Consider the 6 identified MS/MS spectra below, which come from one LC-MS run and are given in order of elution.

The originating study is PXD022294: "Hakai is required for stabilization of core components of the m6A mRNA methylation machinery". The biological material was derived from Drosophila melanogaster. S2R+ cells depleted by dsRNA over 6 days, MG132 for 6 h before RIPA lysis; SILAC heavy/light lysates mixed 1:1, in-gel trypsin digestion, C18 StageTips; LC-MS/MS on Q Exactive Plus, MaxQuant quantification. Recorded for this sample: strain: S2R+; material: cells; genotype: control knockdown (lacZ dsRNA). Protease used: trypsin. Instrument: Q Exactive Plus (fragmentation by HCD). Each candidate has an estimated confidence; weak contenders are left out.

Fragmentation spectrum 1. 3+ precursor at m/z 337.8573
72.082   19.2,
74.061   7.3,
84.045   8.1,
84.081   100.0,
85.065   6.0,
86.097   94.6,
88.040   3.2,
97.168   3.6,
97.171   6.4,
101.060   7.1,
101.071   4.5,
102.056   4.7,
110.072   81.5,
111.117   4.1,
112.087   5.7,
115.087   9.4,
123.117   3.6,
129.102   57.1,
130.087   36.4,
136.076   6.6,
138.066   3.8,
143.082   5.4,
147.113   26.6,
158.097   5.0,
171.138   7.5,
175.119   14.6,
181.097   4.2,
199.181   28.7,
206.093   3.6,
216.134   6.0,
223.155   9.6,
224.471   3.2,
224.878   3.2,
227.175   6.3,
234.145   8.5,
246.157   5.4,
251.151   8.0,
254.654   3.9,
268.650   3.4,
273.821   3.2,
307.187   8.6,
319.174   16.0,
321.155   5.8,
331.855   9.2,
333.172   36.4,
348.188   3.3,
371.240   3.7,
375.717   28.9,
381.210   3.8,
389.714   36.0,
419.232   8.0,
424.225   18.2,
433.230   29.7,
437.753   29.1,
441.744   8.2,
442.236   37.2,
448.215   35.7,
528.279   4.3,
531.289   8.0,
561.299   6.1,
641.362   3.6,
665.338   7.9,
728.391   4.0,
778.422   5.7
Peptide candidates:
1. HLREELSK [high]
Mods: none | Formula: C43H74N14O14 | Observed mass: 1010.550 Da
Interpreted peaks:
72.082   19.2 [none],
74.061   7.3 [y1++],
84.045   8.1 [Imm-E-H2O],
84.081   100.0 [Imm-K-NH3],
85.065   6.0 [none],
86.097   94.6 [Imm-L/I],
88.040   3.2 [none],
97.168   3.6 [none],
97.171   6.4 [none],
101.060   7.1 [none],
101.071   4.5 [none],
102.056   4.7 [Imm-E],
110.072   81.5 [Imm-H],
111.117   4.1 [none],
112.087   5.7 [Imm-R-NH3],
115.087   9.4 [none],
123.117   3.6 [none],
129.102   57.1 [y1-H2O],
130.087   36.4 [y1-NH3],
136.076   6.6 [none],
138.066   3.8 [none],
143.082   5.4 [none],
147.113   26.6 [y1],
158.097   5.0 [none],
171.138   7.5 [none],
175.119   14.6 [none],
181.097   4.2 [none],
199.181   28.7 [none],
206.093   3.6 [none],
216.134   6.0 [y2-H2O],
223.155   9.6 [a2],
224.471   3.2 [none],
224.878   3.2 [none],
227.175   6.3 [none],
234.145   8.5 [y2],
246.157   5.4 [none],
251.151   8.0 [b2],
254.654   3.9 [none],
268.650   3.4 [b4++],
273.821   3.2 [none],
307.187   8.6 [none],
319.174   16.0 [none],
321.155   5.8 [none],
331.855   9.2 [parent-H2O+++],
333.172   36.4 [b5++],
348.188   3.3 [none],
371.240   3.7 [none],
375.717   28.9 [none],
381.210   3.8 [y6++],
389.714   36.0 [b6++],
419.232   8.0 [none],
424.225   18.2 [b7-H2O++],
433.230   29.7 [b7++],
437.753   29.1 [y7++],
441.744   8.2 [none],
442.236   37.2 [none],
448.215   35.7 [none],
528.279   4.3 [LREE internal],
531.289   8.0 [none],
561.299   6.1 [none],
641.362   3.6 [none],
665.338   7.9 [b5],
728.391   4.0 [none],
778.422   5.7 [b6]

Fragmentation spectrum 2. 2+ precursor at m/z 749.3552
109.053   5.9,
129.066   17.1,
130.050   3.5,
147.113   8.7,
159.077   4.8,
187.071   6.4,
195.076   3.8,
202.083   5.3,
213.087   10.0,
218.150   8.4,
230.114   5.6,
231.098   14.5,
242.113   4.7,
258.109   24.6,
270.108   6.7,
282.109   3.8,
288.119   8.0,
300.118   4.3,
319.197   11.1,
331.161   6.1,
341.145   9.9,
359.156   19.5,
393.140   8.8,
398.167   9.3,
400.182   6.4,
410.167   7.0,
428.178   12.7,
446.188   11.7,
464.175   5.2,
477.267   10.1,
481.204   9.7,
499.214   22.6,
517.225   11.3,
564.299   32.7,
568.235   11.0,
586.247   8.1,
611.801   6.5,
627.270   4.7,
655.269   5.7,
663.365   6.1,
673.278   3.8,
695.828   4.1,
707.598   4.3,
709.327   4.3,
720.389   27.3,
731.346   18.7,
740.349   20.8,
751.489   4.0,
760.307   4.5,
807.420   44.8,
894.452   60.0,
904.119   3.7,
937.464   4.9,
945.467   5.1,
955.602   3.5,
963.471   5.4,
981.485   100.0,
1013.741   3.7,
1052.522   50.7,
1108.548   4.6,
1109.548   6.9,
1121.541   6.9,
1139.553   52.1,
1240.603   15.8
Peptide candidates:
1. AGETSASSSGVSSATAK [high]
Mods: none | Formula: C58H100N18O28 | Observed mass: 1496.696 Da
Interpreted peaks:
109.053   5.9 [none],
129.066   17.1 [b2],
130.050   3.5 [none],
147.113   8.7 [y1],
159.077   4.8 [SA internal],
187.071   6.4 [GE internal],
195.076   3.8 [none],
202.083   5.3 [none],
213.087   10.0 [ET-H2O internal],
218.150   8.4 [y2],
230.114   5.6 [a3],
231.098   14.5 [ET internal],
242.113   4.7 [none],
258.109   24.6 [b3],
270.108   6.7 [GET-H2O internal],
282.109   3.8 [none],
288.119   8.0 [GET internal],
300.118   4.3 [none],
319.197   11.1 [y3],
331.161   6.1 [a4],
341.145   9.9 [b4-H2O],
359.156   19.5 [b4],
393.140   8.8 [none],
398.167   9.3 [none],
400.182   6.4 [none],
410.167   7.0 [none],
428.178   12.7 [b5-H2O],
446.188   11.7 [b5],
464.175   5.2 [none],
477.267   10.1 [y5],
481.204   9.7 [none],
499.214   22.6 [b6-H2O],
517.225   11.3 [b6],
564.299   32.7 [y6],
568.235   11.0 [none],
586.247   8.1 [b7-H2O],
611.801   6.5 [y14-H2O++],
627.270   4.7 [none],
655.269   5.7 [none],
663.365   6.1 [y7],
673.278   3.8 [b8-H2O],
695.828   4.1 [none],
707.598   4.3 [none],
709.327   4.3 [none],
720.389   27.3 [y8],
731.346   18.7 [none],
740.349   20.8 [parent-H2O++],
751.489   4.0 [none],
760.307   4.5 [b9-H2O],
807.420   44.8 [y9],
894.452   60.0 [y10],
904.119   3.7 [none],
937.464   4.9 [none],
945.467   5.1 [none],
955.602   3.5 [none],
963.471   5.4 [y11-H2O],
981.485   100.0 [y11],
1013.741   3.7 [none],
1052.522   50.7 [y12],
1108.548   4.6 [none],
1109.548   6.9 [none],
1121.541   6.9 [y13-H2O],
1139.553   52.1 [y13],
1240.603   15.8 [y14]

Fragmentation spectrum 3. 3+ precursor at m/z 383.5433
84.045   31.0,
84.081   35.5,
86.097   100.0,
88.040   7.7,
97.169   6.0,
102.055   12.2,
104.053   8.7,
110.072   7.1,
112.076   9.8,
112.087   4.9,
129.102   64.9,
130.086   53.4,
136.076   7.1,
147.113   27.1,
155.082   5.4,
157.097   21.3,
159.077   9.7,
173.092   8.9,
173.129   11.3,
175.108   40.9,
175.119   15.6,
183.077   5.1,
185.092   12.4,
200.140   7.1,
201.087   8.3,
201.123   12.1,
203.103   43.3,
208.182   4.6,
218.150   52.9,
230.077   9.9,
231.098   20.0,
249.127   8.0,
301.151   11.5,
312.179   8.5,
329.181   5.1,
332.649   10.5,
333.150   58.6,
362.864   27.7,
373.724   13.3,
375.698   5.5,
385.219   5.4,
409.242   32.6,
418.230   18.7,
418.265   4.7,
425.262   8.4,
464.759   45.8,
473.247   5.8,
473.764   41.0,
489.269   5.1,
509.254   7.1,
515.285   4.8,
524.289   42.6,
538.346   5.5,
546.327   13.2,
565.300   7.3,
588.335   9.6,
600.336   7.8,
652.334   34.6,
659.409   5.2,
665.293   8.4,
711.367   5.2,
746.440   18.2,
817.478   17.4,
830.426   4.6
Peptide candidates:
1. TTEASLKAEAK [high]
Mods: none | Formula: C48H85N13O19 | Observed mass: 1147.608 Da
Interpreted peaks:
84.045   31.0 [Imm-E-H2O],
84.081   35.5 [Imm-K-NH3],
86.097   100.0 [Imm-L/I],
88.040   7.7 [none],
97.169   6.0 [none],
102.055   12.2 [Imm-E],
104.053   8.7 [none],
110.072   7.1 [none],
112.076   9.8 [none],
112.087   4.9 [none],
129.102   64.9 [y1-H2O],
130.086   53.4 [y1-NH3],
136.076   7.1 [none],
147.113   27.1 [y1],
155.082   5.4 [none],
157.097   21.3 [none],
159.077   9.7 [AS internal],
173.092   8.9 [EA-CO internal],
173.129   11.3 [none],
175.108   40.9 [a2],
175.119   15.6 [none],
183.077   5.1 [EA-H2O internal],
185.092   12.4 [b2-H2O],
200.140   7.1 [y2-H2O],
201.087   8.3 [EA internal],
201.123   12.1 [y2-NH3],
203.103   43.3 [b2],
208.182   4.6 [none],
218.150   52.9 [y2],
230.077   9.9 [none],
231.098   20.0 [TE internal],
249.127   8.0 [none],
301.151   11.5 [none],
312.179   8.5 [none],
329.181   5.1 [y3-H2O],
332.649   10.5 [none],
333.150   58.6 [none],
362.864   27.7 [none],
373.724   13.3 [y7++],
375.698   5.5 [none],
385.219   5.4 [none],
409.242   32.6 [y8++],
418.230   18.7 [y4],
418.265   4.7 [none],
425.262   8.4 [none],
464.759   45.8 [y9-H2O++],
473.247   5.8 [none],
473.764   41.0 [y9++],
489.269   5.1 [none],
509.254   7.1 [none],
515.285   4.8 [y10-H2O++],
524.289   42.6 [y10++],
538.346   5.5 [none],
546.327   13.2 [y5],
565.300   7.3 [none],
588.335   9.6 [none],
600.336   7.8 [none],
652.334   34.6 [none],
659.409   5.2 [y6],
665.293   8.4 [none],
711.367   5.2 [none],
746.440   18.2 [y7],
817.478   17.4 [y8],
830.426   4.6 [none]

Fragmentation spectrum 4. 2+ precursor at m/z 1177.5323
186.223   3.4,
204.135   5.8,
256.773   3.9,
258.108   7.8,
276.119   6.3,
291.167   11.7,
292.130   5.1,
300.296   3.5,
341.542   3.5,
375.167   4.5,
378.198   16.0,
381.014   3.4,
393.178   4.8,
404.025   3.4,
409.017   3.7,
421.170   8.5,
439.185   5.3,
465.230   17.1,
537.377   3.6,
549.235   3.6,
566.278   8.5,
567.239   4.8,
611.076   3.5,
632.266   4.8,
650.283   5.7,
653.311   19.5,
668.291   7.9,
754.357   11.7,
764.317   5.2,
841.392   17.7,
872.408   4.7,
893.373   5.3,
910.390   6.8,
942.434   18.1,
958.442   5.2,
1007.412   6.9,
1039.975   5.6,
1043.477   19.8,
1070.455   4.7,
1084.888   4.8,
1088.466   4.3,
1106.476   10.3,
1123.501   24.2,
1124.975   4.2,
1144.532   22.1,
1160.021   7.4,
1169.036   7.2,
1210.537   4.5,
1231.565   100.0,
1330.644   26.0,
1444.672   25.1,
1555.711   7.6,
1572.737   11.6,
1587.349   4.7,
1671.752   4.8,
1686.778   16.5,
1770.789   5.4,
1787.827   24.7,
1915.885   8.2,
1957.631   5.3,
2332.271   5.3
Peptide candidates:
1. SSTYQTNQNVSTTTSTSTSSSGK [high]
Mods: none | Formula: C92H152N28O44 | Observed mass: 2353.050 Da
Interpreted peaks:
186.223   3.4 [none],
204.135   5.8 [y2],
256.773   3.9 [none],
258.108   7.8 [b3-H2O],
276.119   6.3 [b3],
291.167   11.7 [y3],
292.130   5.1 [YQ internal],
300.296   3.5 [none],
341.542   3.5 [none],
375.167   4.5 [TYQ-H2O internal],
378.198   16.0 [y4],
381.014   3.4 [none],
393.178   4.8 [TYQ internal],
404.025   3.4 [none],
409.017   3.7 [none],
421.170   8.5 [b4-H2O],
439.185   5.3 [b4],
465.230   17.1 [y5],
537.377   3.6 [none],
549.235   3.6 [b5-H2O],
566.278   8.5 [y6],
567.239   4.8 [b5],
611.076   3.5 [none],
632.266   4.8 [none],
650.283   5.7 [b6-H2O],
653.311   19.5 [y7],
668.291   7.9 [b6],
754.357   11.7 [y8],
764.317   5.2 [b7-H2O],
841.392   17.7 [y9],
872.408   4.7 [none],
893.373   5.3 [none],
910.390   6.8 [b8],
942.434   18.1 [y10],
958.442   5.2 [y19++],
1007.412   6.9 [b9-NH3],
1039.975   5.6 [y20++],
1043.477   19.8 [y11],
1070.455   4.7 [none],
1084.888   4.8 [none],
1088.466   4.3 [none],
1106.476   10.3 [b10-NH3],
1123.501   24.2 [b10],
1124.975   4.2 [none],
1144.532   22.1 [y12],
1160.021   7.4 [none],
1169.036   7.2 [none],
1210.537   4.5 [b11],
1231.565   100.0 [y13],
1330.644   26.0 [y14],
1444.672   25.1 [y15],
1555.711   7.6 [y16-NH3],
1572.737   11.6 [y16],
1587.349   4.7 [none],
1671.752   4.8 [none],
1686.778   16.5 [y17],
1770.789   5.4 [b17-H2O],
1787.827   24.7 [y18],
1915.885   8.2 [y19],
1957.631   5.3 [none],
2332.271   5.3 [none]

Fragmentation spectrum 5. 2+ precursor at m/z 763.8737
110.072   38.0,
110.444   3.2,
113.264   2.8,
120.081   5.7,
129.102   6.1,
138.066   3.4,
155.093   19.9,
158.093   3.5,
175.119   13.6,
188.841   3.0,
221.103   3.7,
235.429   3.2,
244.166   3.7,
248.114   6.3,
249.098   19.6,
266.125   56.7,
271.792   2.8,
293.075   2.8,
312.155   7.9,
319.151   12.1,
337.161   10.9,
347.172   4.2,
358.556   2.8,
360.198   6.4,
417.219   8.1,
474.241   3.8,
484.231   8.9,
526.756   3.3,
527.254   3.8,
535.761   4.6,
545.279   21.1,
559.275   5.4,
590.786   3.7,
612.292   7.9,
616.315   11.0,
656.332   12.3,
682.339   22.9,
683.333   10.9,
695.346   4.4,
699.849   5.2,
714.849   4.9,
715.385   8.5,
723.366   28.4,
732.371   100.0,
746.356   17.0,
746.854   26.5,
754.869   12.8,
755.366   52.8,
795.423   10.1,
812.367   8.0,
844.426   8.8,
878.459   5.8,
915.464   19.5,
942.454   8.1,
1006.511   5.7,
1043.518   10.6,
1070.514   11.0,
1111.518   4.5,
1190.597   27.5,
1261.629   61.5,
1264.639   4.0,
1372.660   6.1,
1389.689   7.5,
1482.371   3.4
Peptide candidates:
1. HQAFQAEVAANQGR [high]
Mods: none | Formula: C64H99N23O21 | Observed mass: 1525.733 Da
Interpreted peaks:
110.072   38.0 [Imm-H],
110.444   3.2 [none],
113.264   2.8 [none],
120.081   5.7 [Imm-F],
129.102   6.1 [none],
138.066   3.4 [none],
155.093   19.9 [none],
158.093   3.5 [y1-NH3],
175.119   13.6 [y1],
188.841   3.0 [none],
221.103   3.7 [none],
235.429   3.2 [none],
244.166   3.7 [none],
248.114   6.3 [b2-H2O],
249.098   19.6 [b2-NH3],
266.125   56.7 [b2],
271.792   2.8 [none],
293.075   2.8 [none],
312.155   7.9 [none],
319.151   12.1 [b3-H2O],
337.161   10.9 [b3],
347.172   4.2 [QAF internal],
358.556   2.8 [none],
360.198   6.4 [y3],
417.219   8.1 [none],
474.241   3.8 [y4],
484.231   8.9 [b4],
526.756   3.3 [none],
527.254   3.8 [b10++],
535.761   4.6 [none],
545.279   21.1 [y5],
559.275   5.4 [none],
590.786   3.7 [none],
612.292   7.9 [b5],
616.315   11.0 [y6],
656.332   12.3 [none],
682.339   22.9 [none],
683.333   10.9 [b6],
695.346   4.4 [y13++],
699.849   5.2 [none],
714.849   4.9 [none],
715.385   8.5 [y7],
723.366   28.4 [none],
732.371   100.0 [none],
746.356   17.0 [none],
746.854   26.5 [none],
754.869   12.8 [parent-H2O++],
755.366   52.8 [parent-NH3++],
795.423   10.1 [none],
812.367   8.0 [b7],
844.426   8.8 [y8],
878.459   5.8 [none],
915.464   19.5 [y9],
942.454   8.1 [none],
1006.511   5.7 [none],
1043.518   10.6 [y10],
1070.514   11.0 [none],
1111.518   4.5 [none],
1190.597   27.5 [y11],
1261.629   61.5 [y12],
1264.639   4.0 [none],
1372.660   6.1 [y13-NH3],
1389.689   7.5 [y13],
1482.371   3.4 [none]

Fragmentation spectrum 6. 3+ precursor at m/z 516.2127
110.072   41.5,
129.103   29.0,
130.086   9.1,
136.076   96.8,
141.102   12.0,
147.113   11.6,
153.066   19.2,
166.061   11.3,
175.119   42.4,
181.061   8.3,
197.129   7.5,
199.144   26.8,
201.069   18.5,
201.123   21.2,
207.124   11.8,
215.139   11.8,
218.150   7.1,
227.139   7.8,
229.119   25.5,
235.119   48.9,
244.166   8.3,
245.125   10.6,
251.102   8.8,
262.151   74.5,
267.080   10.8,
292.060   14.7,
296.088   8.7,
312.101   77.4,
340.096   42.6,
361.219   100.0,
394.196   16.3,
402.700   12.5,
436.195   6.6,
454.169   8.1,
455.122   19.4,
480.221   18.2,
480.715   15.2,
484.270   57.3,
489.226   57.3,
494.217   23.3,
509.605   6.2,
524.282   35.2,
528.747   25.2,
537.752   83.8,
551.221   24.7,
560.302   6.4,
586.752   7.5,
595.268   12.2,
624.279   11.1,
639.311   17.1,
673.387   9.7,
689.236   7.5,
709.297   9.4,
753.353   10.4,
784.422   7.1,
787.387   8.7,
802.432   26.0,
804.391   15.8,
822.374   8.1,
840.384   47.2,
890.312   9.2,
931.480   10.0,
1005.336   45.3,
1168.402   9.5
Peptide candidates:
1. EC[+125.0477]DPHSNDYVSR [high]
Mods: N-ethylmaleimide on C2 | Formula: C63H91N19O25S | Observed mass: 1545.616 Da
Interpreted peaks:
110.072   41.5 [Imm-H],
129.103   29.0 [none],
130.086   9.1 [none],
136.076   96.8 [Imm-Y],
141.102   12.0 [none],
147.113   11.6 [none],
153.066   19.2 [none],
166.061   11.3 [none],
175.119   42.4 [y1],
181.061   8.3 [none],
197.129   7.5 [none],
199.144   26.8 [none],
201.069   18.5 [none],
201.123   21.2 [none],
207.124   11.8 [PH-CO internal],
215.139   11.8 [none],
218.150   7.1 [none],
227.139   7.8 [none],
229.119   25.5 [none],
235.119   48.9 [PH internal],
244.166   8.3 [none],
245.125   10.6 [y2-NH3],
251.102   8.8 [none],
262.151   74.5 [y2],
267.080   10.8 [none],
292.060   14.7 [none],
296.088   8.7 [none],
312.101   77.4 [none],
340.096   42.6 [b2-H2O],
361.219   100.0 [y3],
394.196   16.3 [none],
402.700   12.5 [none],
436.195   6.6 [PHSN internal],
454.169   8.1 [HSND internal],
455.122   19.4 [b3-H2O],
480.221   18.2 [y8-H2O++],
480.715   15.2 [y8-NH3++],
484.270   57.3 [none],
489.226   57.3 [y8++],
494.217   23.3 [none],
509.605   6.2 [none],
524.282   35.2 [y4],
528.747   25.2 [y9-H2O++],
537.752   83.8 [y9++],
551.221   24.7 [PHSND internal],
560.302   6.4 [none],
586.752   7.5 [y10-NH3++],
595.268   12.2 [y10++],
624.279   11.1 [none],
639.311   17.1 [y5],
673.387   9.7 [none],
689.236   7.5 [b5-H2O],
709.297   9.4 [y11++],
753.353   10.4 [y6],
784.422   7.1 [none],
787.387   8.7 [none],
802.432   26.0 [none],
804.391   15.8 [none],
822.374   8.1 [y7-H2O],
840.384   47.2 [y7],
890.312   9.2 [b7-H2O],
931.480   10.0 [none],
1005.336   45.3 [b8-H2O],
1168.402   9.5 [b9-H2O]